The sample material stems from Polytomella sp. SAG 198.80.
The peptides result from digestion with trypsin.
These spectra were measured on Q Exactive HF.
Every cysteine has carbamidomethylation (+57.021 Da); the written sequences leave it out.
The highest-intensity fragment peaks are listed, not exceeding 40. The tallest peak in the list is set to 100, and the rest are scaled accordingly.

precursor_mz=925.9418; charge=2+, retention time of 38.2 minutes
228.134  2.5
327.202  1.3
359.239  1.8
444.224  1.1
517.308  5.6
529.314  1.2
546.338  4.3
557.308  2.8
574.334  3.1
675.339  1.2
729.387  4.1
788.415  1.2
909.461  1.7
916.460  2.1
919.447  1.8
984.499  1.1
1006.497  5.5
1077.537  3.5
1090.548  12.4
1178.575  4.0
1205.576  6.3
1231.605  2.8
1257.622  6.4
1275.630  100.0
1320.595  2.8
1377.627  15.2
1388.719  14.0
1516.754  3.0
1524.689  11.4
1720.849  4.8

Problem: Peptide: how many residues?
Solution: Residue count: 17.

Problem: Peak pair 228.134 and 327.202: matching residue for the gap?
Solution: It works out to 99.068, which fits valine (V) (residue mass 99.068).

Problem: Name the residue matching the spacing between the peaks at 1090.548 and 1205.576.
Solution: The residue mass of aspartate (D) is 115.027, which matches the gap of 115.028.

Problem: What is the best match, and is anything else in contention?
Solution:
#1 LNVFGDDYPTPDGTAIR | 0.90

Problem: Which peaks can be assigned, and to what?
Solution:
359.24 → y3
517.31 → y5
729.39 → y7
1090.55 → y10
1205.58 → y11
1320.60 → y12
1377.63 → y13
1524.69 → y14
228.13 → b2
327.20 → b3

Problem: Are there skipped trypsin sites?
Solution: Zero missed sites.

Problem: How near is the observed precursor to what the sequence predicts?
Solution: Error -8.4 ppm vs. calculated m/z 925.9496.

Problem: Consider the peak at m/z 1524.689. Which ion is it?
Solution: The ion at m/z 1524.689 is y14, corresponding to the last 14 residues (FGDDYPTPDGTAIR), charge 1+.

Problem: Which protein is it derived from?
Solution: UDP-glucose 4-epimerase (PPAR00522_LOCUS15270, A0A7S0YIF0, Polytomella parva), residues 223 to 239.